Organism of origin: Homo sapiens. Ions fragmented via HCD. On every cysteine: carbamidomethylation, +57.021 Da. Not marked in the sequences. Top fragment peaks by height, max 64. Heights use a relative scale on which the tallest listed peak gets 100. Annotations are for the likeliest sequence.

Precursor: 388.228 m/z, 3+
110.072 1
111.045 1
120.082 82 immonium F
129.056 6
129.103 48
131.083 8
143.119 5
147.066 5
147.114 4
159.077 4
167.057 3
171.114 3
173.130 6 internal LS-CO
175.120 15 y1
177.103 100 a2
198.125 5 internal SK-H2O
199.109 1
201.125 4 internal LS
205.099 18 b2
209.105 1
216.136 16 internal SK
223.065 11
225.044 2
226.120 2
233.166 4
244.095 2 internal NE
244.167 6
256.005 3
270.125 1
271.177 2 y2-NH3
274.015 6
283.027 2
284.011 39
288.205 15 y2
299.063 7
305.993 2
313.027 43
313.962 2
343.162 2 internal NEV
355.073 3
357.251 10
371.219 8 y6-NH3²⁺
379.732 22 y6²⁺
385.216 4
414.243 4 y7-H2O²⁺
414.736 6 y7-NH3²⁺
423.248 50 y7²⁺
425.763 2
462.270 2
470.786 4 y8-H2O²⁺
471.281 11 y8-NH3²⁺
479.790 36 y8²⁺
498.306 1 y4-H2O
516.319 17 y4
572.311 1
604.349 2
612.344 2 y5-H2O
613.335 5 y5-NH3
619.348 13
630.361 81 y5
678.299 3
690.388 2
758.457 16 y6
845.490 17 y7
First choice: GFLSKNEVLR - confident, 99%
PTMs: none; Molecular formula: C52H87N15O15; Monoisotopic mass: 1161.6506 Da; Matched intensity: 68%; Taxon: Homo sapiens; Order not shown by the fragments: G1-F2, E7-V8